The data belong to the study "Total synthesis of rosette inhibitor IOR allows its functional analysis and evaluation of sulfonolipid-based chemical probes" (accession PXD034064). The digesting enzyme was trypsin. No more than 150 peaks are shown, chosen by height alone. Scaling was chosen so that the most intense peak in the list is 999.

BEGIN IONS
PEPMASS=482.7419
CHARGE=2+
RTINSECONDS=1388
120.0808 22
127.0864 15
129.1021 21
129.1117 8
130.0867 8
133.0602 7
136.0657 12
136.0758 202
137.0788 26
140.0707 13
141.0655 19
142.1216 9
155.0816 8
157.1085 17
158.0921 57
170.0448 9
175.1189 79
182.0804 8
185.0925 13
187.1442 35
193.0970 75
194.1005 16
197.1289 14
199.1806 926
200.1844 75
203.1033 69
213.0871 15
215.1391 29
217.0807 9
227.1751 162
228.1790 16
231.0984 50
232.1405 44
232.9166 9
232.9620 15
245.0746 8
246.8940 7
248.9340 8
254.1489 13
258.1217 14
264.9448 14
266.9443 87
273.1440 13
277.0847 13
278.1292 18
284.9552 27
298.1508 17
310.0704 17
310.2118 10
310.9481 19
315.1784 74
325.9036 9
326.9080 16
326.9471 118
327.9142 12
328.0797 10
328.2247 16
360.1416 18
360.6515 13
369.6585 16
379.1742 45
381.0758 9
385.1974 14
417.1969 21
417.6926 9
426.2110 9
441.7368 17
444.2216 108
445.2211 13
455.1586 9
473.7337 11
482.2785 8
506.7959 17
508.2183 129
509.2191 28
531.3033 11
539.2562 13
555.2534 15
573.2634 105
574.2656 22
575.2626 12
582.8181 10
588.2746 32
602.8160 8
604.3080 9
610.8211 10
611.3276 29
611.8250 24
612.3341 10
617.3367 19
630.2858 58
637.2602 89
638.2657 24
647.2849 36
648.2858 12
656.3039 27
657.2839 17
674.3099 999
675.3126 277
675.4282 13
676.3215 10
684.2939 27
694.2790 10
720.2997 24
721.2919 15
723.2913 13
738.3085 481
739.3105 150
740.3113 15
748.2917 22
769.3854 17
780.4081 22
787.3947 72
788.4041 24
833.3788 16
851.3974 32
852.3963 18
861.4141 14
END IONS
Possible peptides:
1. LITEEM[Oxidation]GR (99%)
Elemental formula: C39H69N11O15S | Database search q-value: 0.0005 | From protein: Small ribosomal subunit protein eS1 (PTSG_09619, F2ULI5) | Protein's organism: Salpingoeca rosetta | Neutral mass: 963.469 Da
Labelled peaks: 129.1117 [imm R]; 157.1085 [y1-H2O]; 158.0921 [y1-NH3]; 175.1189 [y1]; 187.1442 [int(IT-CO)]; 197.1289 [int(IT-H2O)]; 199.1806 [a2]; 200.1844 [a2 iso1]; 203.1033 [int(TE-CO)]; 213.0871 [int(TE-H2O)]; 215.1391 [int(IT)]; 227.1751 [b2]; 228.1790 [b2 iso1]; 231.0984 [int(TE)]; 232.1405 [y2]; 277.0847 [int(EM[Oxidation])]; 310.2118 [b3-H2O]; 315.1784 [y3-CH4SO]; 328.2247 [b3]; 360.1416 [int(TEE)]; 360.6515 [y6-H2O^2]; 369.6585 [y6^2]; 379.1742 [y3]; 417.1969 [y7-H2O^2]; 444.2216 [y4-CH4SO]; 445.2211 [y4-CH4SO iso1]; 473.7337 [parent-H2O^2]; 508.2183 [y4]; 509.2191 [y4 iso1]; 573.2634 [y5-CH4SO]; 574.2656 [y5-CH4SO iso1]; 637.2602 [y5]; 638.2657 [y5 iso1]; 674.3099 [y6-CH4SO]; 675.3126 [y6-CH4SO iso1]; 676.3215 [y6-CH4SO iso2]; 720.2997 [y6-H2O]; 738.3085 [y6]; 739.3105 [y6 iso1]; 740.3113 [y6 iso2]; 787.3947 [y7-CH4SO]; 788.4041 [y7-CH4SO iso1]; 833.3788 [y7-H2O]; 851.3974 [y7]; 852.3963 [y7 iso1]